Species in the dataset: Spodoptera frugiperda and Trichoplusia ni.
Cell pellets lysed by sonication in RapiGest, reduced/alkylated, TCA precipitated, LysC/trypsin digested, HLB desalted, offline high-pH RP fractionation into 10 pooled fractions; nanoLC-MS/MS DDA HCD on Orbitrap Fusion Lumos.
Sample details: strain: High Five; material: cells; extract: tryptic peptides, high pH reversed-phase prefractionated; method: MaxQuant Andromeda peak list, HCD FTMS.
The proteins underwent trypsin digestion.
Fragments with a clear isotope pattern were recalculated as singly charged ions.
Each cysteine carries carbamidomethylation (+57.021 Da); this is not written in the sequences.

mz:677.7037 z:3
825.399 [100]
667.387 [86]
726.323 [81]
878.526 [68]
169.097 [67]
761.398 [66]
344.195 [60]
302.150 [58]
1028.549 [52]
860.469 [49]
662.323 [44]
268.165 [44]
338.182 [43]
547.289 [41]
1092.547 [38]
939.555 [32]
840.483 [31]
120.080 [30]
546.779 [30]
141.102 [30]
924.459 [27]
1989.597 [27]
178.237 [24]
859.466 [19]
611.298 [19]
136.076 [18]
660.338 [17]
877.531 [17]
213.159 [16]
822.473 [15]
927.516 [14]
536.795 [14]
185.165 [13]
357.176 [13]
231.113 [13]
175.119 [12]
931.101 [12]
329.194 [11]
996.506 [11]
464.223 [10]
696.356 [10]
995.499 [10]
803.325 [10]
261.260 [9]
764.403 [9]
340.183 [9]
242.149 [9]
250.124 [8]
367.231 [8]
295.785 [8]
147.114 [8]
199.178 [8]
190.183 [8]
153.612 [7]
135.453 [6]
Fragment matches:
175.119 → y1 +R
464.223 → y4 +AAM[+15.9949]
611.298 → y5 +F
726.323 → y6 +D
825.399 → y7 +V
924.459 → y8 +V
995.499 → y9 +A
1092.547 → y10 +P
546.779 → y10 2+
213.159 → b2 +VI
840.483 → b8
939.555 → b9 +V
329.194 → y3-CH4SO
662.323 → y6-CH4SO
761.398 → y7-CH4SO
1028.549 → y10-CH4SO
822.473 → b8-H2O
185.165 → a2
268.165 → int(VPA)
357.176 → int(LQD)
367.231 → int(VPAV)
120.080 → Imm-F
996.506 → y9 isotope
Top candidate: VILQDLTGVPAVVDFAAM[+15.9949]R
ID confidence: very strong
Formula: C91H151N23O27S | Theoretical neutral mass: 2030.0870 Da | Error: +1.1 ppm | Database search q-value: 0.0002 | Order not shown by the fragments: V1-I2, L3-G8, A16-M18